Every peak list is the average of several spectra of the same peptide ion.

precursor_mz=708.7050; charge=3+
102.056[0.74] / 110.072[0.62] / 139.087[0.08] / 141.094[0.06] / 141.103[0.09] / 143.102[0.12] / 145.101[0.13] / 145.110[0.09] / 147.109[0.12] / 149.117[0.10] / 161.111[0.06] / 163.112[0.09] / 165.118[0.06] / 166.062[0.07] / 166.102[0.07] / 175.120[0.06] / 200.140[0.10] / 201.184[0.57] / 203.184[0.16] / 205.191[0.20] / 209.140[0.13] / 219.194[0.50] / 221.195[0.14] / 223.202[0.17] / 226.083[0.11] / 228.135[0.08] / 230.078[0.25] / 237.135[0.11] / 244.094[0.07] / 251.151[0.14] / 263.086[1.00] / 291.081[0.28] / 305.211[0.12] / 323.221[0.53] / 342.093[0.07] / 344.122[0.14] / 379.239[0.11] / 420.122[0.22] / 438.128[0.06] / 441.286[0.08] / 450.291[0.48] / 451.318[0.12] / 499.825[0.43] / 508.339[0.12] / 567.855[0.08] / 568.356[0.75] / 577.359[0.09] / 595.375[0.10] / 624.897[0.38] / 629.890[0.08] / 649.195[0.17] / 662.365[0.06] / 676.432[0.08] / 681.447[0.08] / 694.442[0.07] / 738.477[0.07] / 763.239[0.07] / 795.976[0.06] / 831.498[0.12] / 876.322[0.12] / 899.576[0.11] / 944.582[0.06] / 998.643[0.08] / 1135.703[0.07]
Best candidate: (itraq8)-C(pyrocam)FENDNIIHVSGK(itraq8)
Posterior probability: 0.90
Modified residues: an iTRAQ 8-plex tag on the N-terminus, cyclised carbamidomethylation on C1 and an iTRAQ 8-plex tag on K13
Backbone bonds with an ion: 6 of 12
From protein: Ribosome-binding ATPase YchF (ychF, P0ABU2)
Order not shown by the fragments: C1-I7
Fragment annotation:
102.056	imm. E
110.072	imm. H
508.339	y2
451.318	y1
305.211	whole tag
831.498	y5
595.375	y3
577.359	y3-H2O
676.432	y4-H2O
694.442	y4
944.582	y6

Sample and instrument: Organism: Escherichia coli. MS2 fragmentation method: HCD.